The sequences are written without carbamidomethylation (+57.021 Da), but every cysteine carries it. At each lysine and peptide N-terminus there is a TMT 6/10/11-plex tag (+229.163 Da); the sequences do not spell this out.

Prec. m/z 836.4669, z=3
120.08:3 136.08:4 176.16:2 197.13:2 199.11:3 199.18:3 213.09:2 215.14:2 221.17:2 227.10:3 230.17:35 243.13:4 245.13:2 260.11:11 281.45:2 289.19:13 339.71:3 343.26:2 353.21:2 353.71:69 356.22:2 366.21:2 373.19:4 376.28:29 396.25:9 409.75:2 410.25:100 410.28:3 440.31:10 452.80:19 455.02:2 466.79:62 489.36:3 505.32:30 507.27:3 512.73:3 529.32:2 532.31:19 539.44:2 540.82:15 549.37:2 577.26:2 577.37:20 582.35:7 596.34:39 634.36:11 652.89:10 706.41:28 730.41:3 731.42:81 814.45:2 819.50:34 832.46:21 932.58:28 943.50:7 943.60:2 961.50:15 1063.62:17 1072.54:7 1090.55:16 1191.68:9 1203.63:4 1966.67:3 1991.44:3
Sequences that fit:
1) PLHELIMQLLEETPEEK 0.99
Modified residues: only the fixed ones
Elemental formula: C107[13C]8H189N23[15N]2O34S
Matched intensity: 88%
Cleavages seen: 15 of 16
Protein's organism: Homo sapiens
Neutral mass: 2506.379 Da
Residues the ladder does not order: P1-L2
Annotated peaks:
m/z 199.11: TP internal
m/z 215.14: EL-CO internal
m/z 227.10: PE internal
m/z 230.17: tag ion
m/z 243.13: EL internal
m/z 245.13: IM internal
m/z 260.11: MQ internal
m/z 289.19: b(3)²⁺
m/z 353.71: b(4)²⁺
m/z 356.22: ELI internal
m/z 366.21: y(4)²⁺
m/z 373.19: IMQ internal
m/z 376.28: y(1)
m/z 410.25: b(5)²⁺
m/z 440.31: b(2)
m/z 466.79: b(6)²⁺
m/z 505.32: y(2)
m/z 532.31: b(7)²⁺
m/z 549.37: a(3)
m/z 577.37: b(3)
m/z 596.34: b(8)²⁺
m/z 634.36: y(3)
m/z 652.89: b(9)²⁺
m/z 706.41: b(4)
m/z 731.42: y(4)
m/z 814.45: y(5)-H2O
m/z 819.50: b(5)
m/z 832.46: y(5)
m/z 932.58: b(6)
m/z 943.50: y(6)-H2O
m/z 961.50: y(6)
m/z 1063.62: b(7)
m/z 1072.54: y(7)-H2O
m/z 1090.55: y(7)
m/z 1191.68: b(8)
m/z 1203.63: y(8)

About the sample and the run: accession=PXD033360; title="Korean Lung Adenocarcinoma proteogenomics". Sample species: Homo sapiens. Sample details: material: lung tissue; clinical group: never-smoker lung adenocarcinoma without EGFR or ALK alteration; extract: tryptic peptides, high-pH reversed-phase fraction, global proteome; fraction: 17. The protease used was trypsin. Acquisition details: instrument Q Exactive, fragmentation HCD.